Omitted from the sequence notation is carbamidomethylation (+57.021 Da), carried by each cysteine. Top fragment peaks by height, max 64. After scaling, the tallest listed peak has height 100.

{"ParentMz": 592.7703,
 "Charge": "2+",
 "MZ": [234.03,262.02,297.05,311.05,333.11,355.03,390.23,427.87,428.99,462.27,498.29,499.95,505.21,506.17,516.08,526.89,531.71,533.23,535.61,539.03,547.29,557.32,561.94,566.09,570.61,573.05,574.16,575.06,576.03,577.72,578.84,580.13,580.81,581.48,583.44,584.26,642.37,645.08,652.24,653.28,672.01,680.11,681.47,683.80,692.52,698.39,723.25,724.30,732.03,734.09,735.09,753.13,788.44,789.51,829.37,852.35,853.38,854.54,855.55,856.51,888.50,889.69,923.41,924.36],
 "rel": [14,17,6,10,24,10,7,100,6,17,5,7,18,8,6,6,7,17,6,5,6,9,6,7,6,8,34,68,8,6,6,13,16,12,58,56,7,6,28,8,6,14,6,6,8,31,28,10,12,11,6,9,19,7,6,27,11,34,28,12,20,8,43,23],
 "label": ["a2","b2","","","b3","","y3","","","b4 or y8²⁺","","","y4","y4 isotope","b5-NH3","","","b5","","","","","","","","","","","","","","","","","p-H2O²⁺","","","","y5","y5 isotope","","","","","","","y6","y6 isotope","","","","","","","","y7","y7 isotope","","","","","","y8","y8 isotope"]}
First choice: NFAEAFDTNR
Chance of being right: 99%
Modified residues: none | Formula: C51H73N15O18 | Mass error: +0.2 ppm | Explained intensity: 35% | Backbone bonds with an ion: 6 of 9 | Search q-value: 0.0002 | Protein's organism: Chlamydomonas reinhardtii | Measured neutral mass: 1183.526 Da | Residues whose order the peaks leave open: N1-F2, T8-R10

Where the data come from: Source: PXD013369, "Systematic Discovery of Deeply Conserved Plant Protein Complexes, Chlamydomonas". Sample species: Chlamydomonas reinhardtii. Conditions of this sample: run type: fraction series; strain: UTEX 2337 (cell wall-less); material: whole cells; extract: nuclear extract (CelLytic PN kit); method: size exclusion fractionation (BioSep-SEC-s4000), Orbitrap Fusion; fraction: 14. Protease used: trypsin. Expect fragment mass errors of up to 0.5 m/z.